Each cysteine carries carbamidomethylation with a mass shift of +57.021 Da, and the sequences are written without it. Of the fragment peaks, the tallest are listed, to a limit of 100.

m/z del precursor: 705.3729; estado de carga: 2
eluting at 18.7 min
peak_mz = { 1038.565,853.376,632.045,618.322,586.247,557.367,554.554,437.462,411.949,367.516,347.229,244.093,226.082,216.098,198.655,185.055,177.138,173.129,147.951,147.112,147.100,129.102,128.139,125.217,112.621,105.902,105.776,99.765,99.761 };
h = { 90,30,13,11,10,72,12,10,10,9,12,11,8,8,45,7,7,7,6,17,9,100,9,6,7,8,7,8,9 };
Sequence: NEKGEASHPLTVK
Probability correct: 90%
Modifications: none; Chemical formula: C60H100N18O21; Mass error: +0.1 ppm; Bond coverage: 5 of 12; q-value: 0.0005
Marked peaks:
  147.112 y1
  347.229 y3
  557.367 y5
  1038.565 y10
  244.093 b2
  853.376 b8
  129.102 y1-H2O
  226.082 b2-H2O
  216.098 a2

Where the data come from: Material from Schistosoma mansoni was analysed. The sample: material: esophageal fragment; time: adult, 45 days after mouse infection. The peptides result from digestion with trypsin.